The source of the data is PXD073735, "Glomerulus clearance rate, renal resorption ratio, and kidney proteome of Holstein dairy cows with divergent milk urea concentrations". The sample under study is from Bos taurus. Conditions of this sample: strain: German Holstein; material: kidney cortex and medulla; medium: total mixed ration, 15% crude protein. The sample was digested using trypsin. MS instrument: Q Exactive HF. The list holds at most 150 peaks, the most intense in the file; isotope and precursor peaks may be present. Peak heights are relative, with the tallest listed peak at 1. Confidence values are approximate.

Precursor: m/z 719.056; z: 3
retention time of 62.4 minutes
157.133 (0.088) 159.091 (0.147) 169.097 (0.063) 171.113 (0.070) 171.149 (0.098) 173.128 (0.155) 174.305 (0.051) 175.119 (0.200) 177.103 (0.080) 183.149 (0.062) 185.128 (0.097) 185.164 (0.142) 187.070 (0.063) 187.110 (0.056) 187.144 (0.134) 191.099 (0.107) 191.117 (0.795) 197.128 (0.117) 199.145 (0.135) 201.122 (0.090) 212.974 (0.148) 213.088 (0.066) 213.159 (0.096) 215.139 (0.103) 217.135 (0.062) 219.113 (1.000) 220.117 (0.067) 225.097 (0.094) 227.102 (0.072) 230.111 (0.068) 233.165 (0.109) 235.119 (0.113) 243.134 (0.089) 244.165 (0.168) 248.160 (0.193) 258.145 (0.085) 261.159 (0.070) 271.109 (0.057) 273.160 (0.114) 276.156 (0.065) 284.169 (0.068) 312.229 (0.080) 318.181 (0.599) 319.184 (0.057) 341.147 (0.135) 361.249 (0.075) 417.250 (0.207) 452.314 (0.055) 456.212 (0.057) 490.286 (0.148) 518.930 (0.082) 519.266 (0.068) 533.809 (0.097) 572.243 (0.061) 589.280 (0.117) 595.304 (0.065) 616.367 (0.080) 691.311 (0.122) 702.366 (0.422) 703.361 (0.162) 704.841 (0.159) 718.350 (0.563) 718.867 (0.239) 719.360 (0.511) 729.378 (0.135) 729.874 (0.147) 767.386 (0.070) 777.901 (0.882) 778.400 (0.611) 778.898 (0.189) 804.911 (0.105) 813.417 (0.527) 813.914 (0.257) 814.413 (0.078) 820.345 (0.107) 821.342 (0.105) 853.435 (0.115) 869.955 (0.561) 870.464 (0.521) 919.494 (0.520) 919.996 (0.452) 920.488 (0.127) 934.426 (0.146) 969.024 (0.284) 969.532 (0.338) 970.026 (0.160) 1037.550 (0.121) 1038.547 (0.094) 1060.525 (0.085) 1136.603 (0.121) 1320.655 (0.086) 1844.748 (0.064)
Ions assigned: 157.133 = int LA-CO; 169.097 = int AP; 171.149 = int VV-CO; 173.128 = int LS-CO; 185.128 = int LA; 185.164 = int VL-CO; 187.144 = int LT-CO; 191.117 = a2; 197.128 = int LT-H2O; 199.145 = int VV; 201.122 = int LS; 213.088 = int DP; 213.159 = int VL; 215.139 = int LT; 219.113 = b2; 220.117 = b2 iso1; 233.165 = int FL-CO; 235.119 = int PH; 243.134 = int EL; 248.160 = y2; 261.159 = int FL; 312.229 = int VVL; 318.181 = b3; 319.184 = b3 iso1; 417.250 = b4; 490.286 = y4; 702.366 = y6; 729.378 = y12++; 729.874 = y12++ iso1; 777.901 = y13++; 778.400 = y13++ iso1; 778.898 = y13++ iso2; 804.911 = y14-NH3++; 813.417 = y14++; 813.914 = y14++ iso1; 814.413 = y14++ iso2; 869.955 = y15++; 870.464 = y15++ iso1; 919.494 = y16++; 919.996 = y16++ iso1; 969.024 = y17++; 969.532 = y17++ iso1; 970.026 = y17++ iso2; 1060.525 = y9
Ranking: {"AFVVLAPHFLSRDPDELTK": "99%"}
Formula: C100H155N25O28; Monoisotopic mass: 2154.1473 Da; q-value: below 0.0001